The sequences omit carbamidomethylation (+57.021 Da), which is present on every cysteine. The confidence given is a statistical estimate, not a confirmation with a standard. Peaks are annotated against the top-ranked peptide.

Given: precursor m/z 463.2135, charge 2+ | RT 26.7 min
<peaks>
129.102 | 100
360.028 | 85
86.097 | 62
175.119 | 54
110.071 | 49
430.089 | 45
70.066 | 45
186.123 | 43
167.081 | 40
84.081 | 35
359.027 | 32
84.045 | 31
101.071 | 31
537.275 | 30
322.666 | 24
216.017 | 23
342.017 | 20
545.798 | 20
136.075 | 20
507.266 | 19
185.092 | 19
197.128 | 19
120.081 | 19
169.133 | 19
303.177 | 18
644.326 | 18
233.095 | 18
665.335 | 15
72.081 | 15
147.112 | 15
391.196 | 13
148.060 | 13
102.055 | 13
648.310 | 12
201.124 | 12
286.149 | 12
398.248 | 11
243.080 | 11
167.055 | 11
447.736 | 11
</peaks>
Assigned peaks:
175.119	y1 +R
303.177	y2 +Q
537.275	y4 +SF
665.335	y5 +Q
286.149	y2-NH3
648.310	y5-NH3
243.080	b2-H2O
102.055	a1
233.095	a2
84.045	immonium E-H2O
101.071	immonium Q
120.081	immonium F
Proposed peptide: EMQSFQR
Assignment confidence: 95%
Mods: none
Formula: C38H60N12O13S
Monoisotopic mass: 924.4124 Da
Share of listed intensity explained: 24%
Backbone bonds with an ion: 4 of 6
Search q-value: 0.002
Taxon: Mus musculus
Precursor neutral mass: 924.412 Da

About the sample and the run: The origin of the sample is Mus musculus. Recorded for this sample: strain: C57BL/6; material: jejunum enterocytes. Enzymatic digestion was performed using trypsin. The fragmentation method was HCD.